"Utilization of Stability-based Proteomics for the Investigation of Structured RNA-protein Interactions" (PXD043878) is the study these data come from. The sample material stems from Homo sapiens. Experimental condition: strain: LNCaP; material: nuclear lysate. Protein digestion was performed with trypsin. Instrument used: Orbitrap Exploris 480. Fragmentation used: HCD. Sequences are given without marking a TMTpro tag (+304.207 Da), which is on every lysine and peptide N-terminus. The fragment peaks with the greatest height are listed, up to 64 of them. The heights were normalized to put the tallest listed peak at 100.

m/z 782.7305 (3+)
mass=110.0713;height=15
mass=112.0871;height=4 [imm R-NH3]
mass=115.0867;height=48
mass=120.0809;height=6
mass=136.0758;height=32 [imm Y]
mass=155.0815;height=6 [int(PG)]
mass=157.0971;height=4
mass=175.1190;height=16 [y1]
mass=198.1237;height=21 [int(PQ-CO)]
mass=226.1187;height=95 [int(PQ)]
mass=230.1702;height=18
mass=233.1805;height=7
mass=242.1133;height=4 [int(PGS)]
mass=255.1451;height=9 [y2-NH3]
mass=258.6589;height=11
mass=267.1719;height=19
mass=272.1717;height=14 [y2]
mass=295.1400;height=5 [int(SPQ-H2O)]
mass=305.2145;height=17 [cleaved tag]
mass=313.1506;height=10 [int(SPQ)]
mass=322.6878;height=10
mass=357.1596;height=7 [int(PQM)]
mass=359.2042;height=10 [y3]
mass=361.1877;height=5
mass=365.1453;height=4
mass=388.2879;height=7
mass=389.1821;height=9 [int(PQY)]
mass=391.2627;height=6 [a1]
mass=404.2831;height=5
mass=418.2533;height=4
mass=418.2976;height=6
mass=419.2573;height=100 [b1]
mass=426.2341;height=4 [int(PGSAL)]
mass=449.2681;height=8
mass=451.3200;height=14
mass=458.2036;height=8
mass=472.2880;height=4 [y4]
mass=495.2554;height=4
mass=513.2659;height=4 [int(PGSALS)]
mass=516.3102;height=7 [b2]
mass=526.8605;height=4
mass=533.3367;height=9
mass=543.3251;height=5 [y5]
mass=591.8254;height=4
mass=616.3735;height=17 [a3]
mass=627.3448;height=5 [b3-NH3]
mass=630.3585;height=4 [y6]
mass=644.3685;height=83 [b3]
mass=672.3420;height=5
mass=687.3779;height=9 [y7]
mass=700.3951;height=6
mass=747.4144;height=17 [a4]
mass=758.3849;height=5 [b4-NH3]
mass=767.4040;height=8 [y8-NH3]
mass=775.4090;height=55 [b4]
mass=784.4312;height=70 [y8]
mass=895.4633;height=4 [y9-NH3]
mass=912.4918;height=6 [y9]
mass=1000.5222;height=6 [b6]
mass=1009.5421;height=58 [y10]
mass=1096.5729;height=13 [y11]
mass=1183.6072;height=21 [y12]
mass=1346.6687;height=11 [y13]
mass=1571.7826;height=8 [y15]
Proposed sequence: NPQMPQYSSPQPGSALSPR [almost certain]
Mods: only the fixed ones
Formula: C95[13C]7H161N27[15N]2O32S
Precursor mass error: -2.6 ppm
Intensity explained: 77%
From protein: AT-rich interactive domain-containing protein 1A (ARID1A, O14497)
Protein's organism: Homo sapiens
Residues the ladder does not order: P5-Q6